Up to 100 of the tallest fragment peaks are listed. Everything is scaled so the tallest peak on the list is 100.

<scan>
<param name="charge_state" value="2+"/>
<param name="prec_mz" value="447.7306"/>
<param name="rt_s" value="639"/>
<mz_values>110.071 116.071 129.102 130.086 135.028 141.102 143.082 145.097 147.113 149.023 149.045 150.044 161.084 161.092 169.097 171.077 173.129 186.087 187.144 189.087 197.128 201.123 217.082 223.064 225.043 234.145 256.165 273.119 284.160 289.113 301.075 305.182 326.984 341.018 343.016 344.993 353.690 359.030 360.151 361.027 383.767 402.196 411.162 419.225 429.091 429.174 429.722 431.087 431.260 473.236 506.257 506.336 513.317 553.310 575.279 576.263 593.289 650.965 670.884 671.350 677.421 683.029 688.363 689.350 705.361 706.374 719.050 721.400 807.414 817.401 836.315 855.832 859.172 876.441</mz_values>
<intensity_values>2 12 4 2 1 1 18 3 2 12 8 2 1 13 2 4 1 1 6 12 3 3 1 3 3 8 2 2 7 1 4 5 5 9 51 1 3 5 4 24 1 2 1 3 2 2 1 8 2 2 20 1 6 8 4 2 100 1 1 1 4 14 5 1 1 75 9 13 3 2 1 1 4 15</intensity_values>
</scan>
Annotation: 129.102 y1-H2O, 130.086 y1-NH3, 147.113 y1, 161.092 a2, 171.077 b2-H2O, 173.129 int. IS-CO, 186.087 int. NA, 189.087 b2, 201.123 int. IS, 234.145 y2, 273.119 int. SNA, 284.160 b3-H2O, 289.113 int. SSN, 305.182 y3, 353.690 y7(2+), 360.151 int. SSNA, 402.196 y4-NH3, 419.225 y4, 506.257 y5, 575.279 y6-H2O, 576.263 y6-NH3, 593.289 y6, 688.363 y7-H2O, 689.350 y7-NH3, 706.374 y7, 807.414 y8
Rank 1: STISSNASK
ID confidence: 99%
Elemental formula: C35H63N11O16; Precursor error: +1.4 ppm; Explained intensity: 50%; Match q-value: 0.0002; Species: Homo sapiens; Measured neutral mass: 893.447 Da; Stretches of unproven order: none

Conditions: The sample derives from Homo sapiens. No protease was added before measurement. The data come from Orbitrap Ascend.